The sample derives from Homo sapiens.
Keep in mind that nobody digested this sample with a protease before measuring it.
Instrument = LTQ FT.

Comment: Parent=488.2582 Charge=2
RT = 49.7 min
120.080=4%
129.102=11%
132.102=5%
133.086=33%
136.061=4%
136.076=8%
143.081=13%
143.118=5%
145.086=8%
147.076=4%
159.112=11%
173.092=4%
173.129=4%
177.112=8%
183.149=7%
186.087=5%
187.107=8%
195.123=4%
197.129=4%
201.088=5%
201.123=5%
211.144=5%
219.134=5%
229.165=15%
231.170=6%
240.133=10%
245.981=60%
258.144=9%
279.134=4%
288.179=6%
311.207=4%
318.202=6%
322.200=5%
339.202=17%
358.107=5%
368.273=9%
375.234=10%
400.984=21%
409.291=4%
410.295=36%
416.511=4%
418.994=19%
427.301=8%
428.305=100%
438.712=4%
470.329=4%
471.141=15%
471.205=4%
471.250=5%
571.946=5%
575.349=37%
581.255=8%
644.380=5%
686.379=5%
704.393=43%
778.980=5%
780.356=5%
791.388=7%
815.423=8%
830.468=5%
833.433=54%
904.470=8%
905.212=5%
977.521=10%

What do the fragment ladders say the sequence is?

With a charge of 2+, the precursor at m/z 488.2582 amounts to 974.502 Da as a neutral molecule.

Reading the y ions from the C-terminus, with water plus a proton (19.018) as the start:
y1 132.102: +113.084 = L/I
y2 219.134: +87.032 = S
y3 375.234: +156.100 = R
y5 575.349: +200.115 = perhaps L/I + S, or T + V (order unknown)
y6 704.393: +129.044 = E
y7 833.433: +129.040 = E
y8 904.470: +71.037 = A
Interval from the last y ion to the full peptide (MH+): 71.04 = A

Combined: AAEE[gap 200.115]RSL. These steps give only the mass of each gap. L = Leu or Ile.

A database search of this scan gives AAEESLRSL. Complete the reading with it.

SL weighs 200.116, for the gap of 200.115.
Peptide mass: 974.503 Da (calculated).

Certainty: 99%
Fragment ions: [(132.102, "y1"), (219.134, "y2"), (375.234, "y3"), (575.349, "y5"), (288.179, "y5++"), (704.393, "y6"), (833.433, "y7"), (904.470, "y8"), (143.081, "b2"), (201.123, "y2-H2O"), (686.379, "y6-H2O"), (815.423, "y7-H2O")]